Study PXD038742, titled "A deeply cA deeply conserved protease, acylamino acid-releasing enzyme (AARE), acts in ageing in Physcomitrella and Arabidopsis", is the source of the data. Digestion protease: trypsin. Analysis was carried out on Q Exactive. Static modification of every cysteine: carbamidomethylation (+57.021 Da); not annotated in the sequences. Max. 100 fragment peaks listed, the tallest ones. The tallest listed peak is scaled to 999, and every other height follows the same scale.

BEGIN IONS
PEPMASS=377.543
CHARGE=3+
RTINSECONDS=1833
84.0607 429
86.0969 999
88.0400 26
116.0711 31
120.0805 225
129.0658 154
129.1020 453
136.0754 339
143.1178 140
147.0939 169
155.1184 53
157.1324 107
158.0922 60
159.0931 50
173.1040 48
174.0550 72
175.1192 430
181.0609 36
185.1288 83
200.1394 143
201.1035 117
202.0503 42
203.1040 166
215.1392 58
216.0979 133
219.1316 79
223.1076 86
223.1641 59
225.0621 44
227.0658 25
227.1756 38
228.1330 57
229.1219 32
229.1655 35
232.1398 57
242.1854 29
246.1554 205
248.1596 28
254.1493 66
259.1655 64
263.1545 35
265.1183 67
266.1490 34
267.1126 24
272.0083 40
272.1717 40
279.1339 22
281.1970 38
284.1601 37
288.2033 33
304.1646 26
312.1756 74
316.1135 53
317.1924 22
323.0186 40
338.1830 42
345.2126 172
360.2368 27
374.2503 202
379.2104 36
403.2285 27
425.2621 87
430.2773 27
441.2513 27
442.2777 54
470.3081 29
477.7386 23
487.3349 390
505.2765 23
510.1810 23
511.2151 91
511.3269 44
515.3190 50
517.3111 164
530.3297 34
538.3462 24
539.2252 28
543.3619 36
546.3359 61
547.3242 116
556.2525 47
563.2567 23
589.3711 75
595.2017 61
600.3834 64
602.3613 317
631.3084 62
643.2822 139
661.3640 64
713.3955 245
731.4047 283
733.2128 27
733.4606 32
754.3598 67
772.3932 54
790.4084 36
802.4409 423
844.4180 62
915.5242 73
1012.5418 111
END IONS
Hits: {"TNLAEDLKAR": "99%"}
Chemical formula: C47H83N15O17
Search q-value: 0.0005
Protein match: NAD-dependent epimerase/dehydratase domain-containing protein (LOC112280526, A0A7I4DCI4)
Stretches of unproven order: T1-N2
Fragment ions: 86.0969 -> imm L/I, 88.0400 -> imm D, 158.0922 -> y1-NH3, 175.1192 -> y1, 216.0979 -> b2, 246.1554 -> y2, 316.1135 -> AED internal, 374.2503 -> y3, 470.3081 -> y4-NH3, 487.3349 -> y4, 602.3613 -> y5, 713.3955 -> y6-H2O, 731.4047 -> y6, 802.4409 -> y7, 915.5242 -> y8, 1012.5418 -> y9-NH3